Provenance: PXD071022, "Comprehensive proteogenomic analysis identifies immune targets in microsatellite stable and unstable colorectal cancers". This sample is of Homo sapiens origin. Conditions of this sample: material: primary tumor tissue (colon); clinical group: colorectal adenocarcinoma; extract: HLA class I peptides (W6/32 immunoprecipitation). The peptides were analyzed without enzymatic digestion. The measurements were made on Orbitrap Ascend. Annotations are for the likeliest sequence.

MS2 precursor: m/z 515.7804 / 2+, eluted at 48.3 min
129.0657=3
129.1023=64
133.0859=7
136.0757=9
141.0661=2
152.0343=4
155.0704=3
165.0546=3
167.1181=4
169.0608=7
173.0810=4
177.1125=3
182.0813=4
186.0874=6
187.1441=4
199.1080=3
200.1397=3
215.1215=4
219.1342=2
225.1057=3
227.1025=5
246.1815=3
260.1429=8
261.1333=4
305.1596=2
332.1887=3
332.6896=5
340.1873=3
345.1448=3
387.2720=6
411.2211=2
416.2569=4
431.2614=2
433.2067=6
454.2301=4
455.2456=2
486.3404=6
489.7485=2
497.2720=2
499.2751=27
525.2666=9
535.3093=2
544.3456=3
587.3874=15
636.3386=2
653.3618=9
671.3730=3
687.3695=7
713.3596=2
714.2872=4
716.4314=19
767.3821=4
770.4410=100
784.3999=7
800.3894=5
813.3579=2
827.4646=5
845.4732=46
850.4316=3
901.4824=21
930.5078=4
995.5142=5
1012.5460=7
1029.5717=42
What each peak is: 387.27 -> y3, 486.34 -> y4, 587.39 -> y5, 716.43 -> y6, 845.47 -> y7, 186.09 -> b2, 800.39 -> b7, 827.46 -> y7-18, 169.06 -> b2-17
Candidate sequences: {"GQEETVRIV": 0.99}
Formula: C43H75N13O16
Matched intensity: 20%
Bonds covered: 6 of 8
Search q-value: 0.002
Neutral mass: 1029.546 Da
Residues whose order the peaks leave open: G1-Q2, I8-V9
Apparently also in the isolation window: KMPEINAKV/2 at m/z 515.29, with 246.18 -> y2, 260.14 -> b2, 431.26 -> y4, 544.35 -> y5, 770.44 -> y7, 784.40 -> b7, 901.48 -> y8